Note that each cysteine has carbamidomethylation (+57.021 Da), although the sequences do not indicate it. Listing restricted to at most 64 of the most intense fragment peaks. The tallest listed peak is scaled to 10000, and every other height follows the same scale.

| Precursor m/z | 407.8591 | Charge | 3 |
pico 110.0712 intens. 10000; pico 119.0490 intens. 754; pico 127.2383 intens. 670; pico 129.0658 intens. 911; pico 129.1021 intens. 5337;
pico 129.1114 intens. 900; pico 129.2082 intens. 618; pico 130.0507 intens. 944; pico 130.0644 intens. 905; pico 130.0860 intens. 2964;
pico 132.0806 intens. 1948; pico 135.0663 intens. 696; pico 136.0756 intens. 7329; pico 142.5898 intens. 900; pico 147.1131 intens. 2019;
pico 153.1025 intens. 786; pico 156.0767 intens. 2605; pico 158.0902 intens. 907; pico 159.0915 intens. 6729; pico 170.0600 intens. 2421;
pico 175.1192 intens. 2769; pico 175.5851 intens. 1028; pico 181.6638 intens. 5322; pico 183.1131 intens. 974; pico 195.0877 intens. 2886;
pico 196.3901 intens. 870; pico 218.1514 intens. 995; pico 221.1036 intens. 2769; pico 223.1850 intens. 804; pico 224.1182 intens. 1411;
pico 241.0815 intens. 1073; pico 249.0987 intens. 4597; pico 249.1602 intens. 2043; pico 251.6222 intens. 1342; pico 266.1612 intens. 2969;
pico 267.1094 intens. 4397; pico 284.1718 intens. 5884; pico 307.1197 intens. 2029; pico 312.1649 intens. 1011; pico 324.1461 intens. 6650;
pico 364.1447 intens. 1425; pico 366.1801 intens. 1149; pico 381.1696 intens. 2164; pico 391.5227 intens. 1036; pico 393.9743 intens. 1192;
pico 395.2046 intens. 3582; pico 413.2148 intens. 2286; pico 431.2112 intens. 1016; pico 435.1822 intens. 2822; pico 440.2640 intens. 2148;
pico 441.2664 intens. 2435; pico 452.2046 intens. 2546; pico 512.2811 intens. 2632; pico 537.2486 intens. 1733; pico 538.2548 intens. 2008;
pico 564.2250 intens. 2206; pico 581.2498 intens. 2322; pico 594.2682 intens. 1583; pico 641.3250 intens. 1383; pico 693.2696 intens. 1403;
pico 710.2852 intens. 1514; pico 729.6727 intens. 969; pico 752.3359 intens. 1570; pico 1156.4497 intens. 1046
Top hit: WHGAEEVEHK
Chance of being right: 99%
Modified residues: none
Formula: C54H76N16O17
Theoretical neutral mass: 1220.5574 Da
Intensity explained: 44%
Protein match: Metal-dependent hydrolase (Rv2777c, O33319)
Residues: 238-247
Residues the ladder does not order: W1-H2
Interpreted peaks: imm H at 110.0712, y1-18 at 129.1021, y1-17 at 130.0860, y2^2+ at 142.5898, y1 at 147.1131, imm W at 159.0915, y2-18 at 266.1612, y2 at 284.1718, y5-18^2+ at 312.1649, b2 at 324.1461, int. VEH at 366.1801, b3 at 381.1696, y3-18 at 395.2046, y3 at 413.2148, b4 at 452.2046, y4 at 512.2811, b5 at 581.2498, y5 at 641.3250, b6 at 710.2852

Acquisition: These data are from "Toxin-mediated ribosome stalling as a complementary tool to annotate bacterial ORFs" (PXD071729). Biological source: Mycobacterium tuberculosis H37Rv. For digestion, trypsin was used. Mass spectrometer: Orbitrap Eclipse.